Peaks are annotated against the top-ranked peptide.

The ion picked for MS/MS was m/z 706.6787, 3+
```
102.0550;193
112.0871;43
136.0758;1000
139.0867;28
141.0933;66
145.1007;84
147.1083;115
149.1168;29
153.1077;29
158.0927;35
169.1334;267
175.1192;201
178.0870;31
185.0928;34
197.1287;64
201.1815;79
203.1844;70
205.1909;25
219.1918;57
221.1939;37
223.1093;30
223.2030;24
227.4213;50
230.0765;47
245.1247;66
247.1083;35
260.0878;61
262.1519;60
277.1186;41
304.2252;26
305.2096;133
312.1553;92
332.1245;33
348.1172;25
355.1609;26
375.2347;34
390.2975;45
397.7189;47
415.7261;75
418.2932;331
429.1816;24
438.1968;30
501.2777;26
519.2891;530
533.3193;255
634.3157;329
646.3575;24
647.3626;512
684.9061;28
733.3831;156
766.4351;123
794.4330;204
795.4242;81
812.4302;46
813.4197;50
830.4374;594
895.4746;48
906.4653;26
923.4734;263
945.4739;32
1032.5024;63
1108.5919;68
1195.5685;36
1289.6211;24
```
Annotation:
Y immonium 136.0758
y8 830.4374
y5 519.2891
b3 647.3626
b1 418.2932
y6 634.3157
internal PV-CO 169.1334
b5 923.4734
b2 533.3193
b4 794.4330
y1 175.1192
E immonium 102.0550
y7 733.3831
a4 766.4351
internal DPV 312.1553
y8++ 415.7261
y2-NH3 245.1247
internal PV 197.1287
y10 1032.5024
internal DGS 260.0878
y2 262.1519
y8-NH3 813.4197
internal DN 230.0765
y8-H2O 812.4302
a1 390.2975
R-NH3 immonium 112.0871
internal FE 277.1186
y11 1195.5685
y1-NH3 158.0927
y3 375.2347
y9 945.4739
y5-H2O 501.2777
b5-NH3 906.4653
ID: [iTRAQ8plex]-IDNFEYSDPVDGSISR
Confidence: 0.99
PTMs: an iTRAQ 8-plex tag on the N-terminus | Elemental formula: C85[13C]7H140N23[15N]O33 | Theoretical neutral mass: 2117.0220 Da | Precursor mass error: -3.6 ppm | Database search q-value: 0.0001 | Order not shown by the fragments: G12-S13

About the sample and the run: Source organism: Capra hircus. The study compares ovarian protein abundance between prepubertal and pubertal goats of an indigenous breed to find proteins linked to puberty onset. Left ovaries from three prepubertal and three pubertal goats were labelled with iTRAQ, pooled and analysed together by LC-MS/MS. Conditions of this sample: strain: Anhui white goat; material: ovary; itraq mix: prepubertal and pubertal ovaries. Enzymatic digestion was performed using trypsin. Spectrometer: Q Exactive HF.